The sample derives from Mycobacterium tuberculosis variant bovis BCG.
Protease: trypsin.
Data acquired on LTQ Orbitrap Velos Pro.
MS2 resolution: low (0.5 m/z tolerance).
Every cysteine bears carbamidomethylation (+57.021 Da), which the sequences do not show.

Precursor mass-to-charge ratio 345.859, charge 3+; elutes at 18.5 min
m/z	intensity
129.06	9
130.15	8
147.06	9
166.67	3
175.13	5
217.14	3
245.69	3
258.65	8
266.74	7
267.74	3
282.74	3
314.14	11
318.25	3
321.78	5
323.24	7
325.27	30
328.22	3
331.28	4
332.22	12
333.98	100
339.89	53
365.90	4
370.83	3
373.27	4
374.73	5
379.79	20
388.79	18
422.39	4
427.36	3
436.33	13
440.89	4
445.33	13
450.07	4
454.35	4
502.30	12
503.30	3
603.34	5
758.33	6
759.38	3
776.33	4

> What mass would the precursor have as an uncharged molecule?
1034.555 Da, where the mass equals 3 times (m/z − 1.00728).

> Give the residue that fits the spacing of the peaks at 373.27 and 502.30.
The gap is 129.03, which matches glutamate (E), residue mass 129.04.

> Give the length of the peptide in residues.
Residue count: 9.

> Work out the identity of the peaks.
147.06 (y1 +K); 373.27 (y3 +LL); 502.30 (y4 +E); 603.34 (y5 +T); 166.67 (b3^2 +HGH); 217.14 (b4^2 +T); 776.33 (b7 +TEL); 388.79 (b7^2); 445.33 (b8^2 +L); 129.06 (y1-18); 314.14 (b3-18); 758.33 (b7-18); 379.79 (b7-18^2); 436.33 (b8-18^2); 332.22 (b3 or b6^2); 339.89 (parent-18^3); 503.30 (y4 isotope); 759.38 (b7-18 isotope)

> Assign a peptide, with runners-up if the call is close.
HGHTTELLK
Posterior probability: 99%